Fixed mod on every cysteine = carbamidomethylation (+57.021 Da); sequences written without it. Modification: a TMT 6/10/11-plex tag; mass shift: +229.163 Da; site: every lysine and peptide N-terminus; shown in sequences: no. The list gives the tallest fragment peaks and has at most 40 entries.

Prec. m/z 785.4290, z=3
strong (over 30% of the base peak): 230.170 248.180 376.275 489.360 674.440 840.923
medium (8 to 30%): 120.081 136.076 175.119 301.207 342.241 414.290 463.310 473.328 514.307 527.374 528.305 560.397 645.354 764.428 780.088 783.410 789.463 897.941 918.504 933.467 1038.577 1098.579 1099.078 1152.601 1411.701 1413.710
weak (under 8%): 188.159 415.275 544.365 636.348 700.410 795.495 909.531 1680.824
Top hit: AIIRENEFSFEDNAIK, 99%
Modified residues: only the fixed ones
Molecular formula: C100[13C]8H170N24[15N]2O32
Theoretical neutral mass: 2353.2684 Da
Error: -1.4 ppm
Intensity explained: 76%
Organism: Homo sapiens
Neutral mass: 2353.265 Da
Fragment matches: imm(F) at 120.081 | intact tag at 230.170 | b1 at 301.207 | b4^2+ at 342.241 | y1 at 376.275 | b2 at 414.290 | y2 at 489.360 | b3 at 527.374 | b7^2+ at 528.305 | y3 at 560.397 | b9-H2O^2+ at 636.348 | b9^2+ at 645.354 | y4 at 674.440 | b11^2+ at 783.410 | y5 at 789.463 | b5-NH3 at 795.495 | b12^2+ at 840.923 | b13^2+ at 897.941 | b6-NH3 at 909.531 | y6 at 918.504 | b14^2+ at 933.467 | b7-NH3 at 1038.577 | y8 at 1152.601 | y10-NH3 at 1411.701 | b12 at 1680.824

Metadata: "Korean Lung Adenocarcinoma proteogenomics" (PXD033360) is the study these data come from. Organism: Homo sapiens. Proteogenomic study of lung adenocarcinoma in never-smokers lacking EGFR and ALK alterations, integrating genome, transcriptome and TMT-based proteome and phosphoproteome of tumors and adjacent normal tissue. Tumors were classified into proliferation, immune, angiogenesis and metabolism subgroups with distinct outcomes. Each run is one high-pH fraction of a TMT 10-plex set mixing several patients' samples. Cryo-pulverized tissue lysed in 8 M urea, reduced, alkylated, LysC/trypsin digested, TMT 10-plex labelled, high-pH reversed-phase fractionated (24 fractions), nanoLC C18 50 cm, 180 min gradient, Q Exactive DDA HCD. Sample conditions: material: lung tissue; clinical group: never-smoker lung adenocarcinoma without EGFR or ALK alteration; extract: tryptic peptides, high-pH reversed-phase fraction, global proteome; fraction: 14. The protease here was trypsin. Fragmentation by HCD; spectra measured on Q Exactive.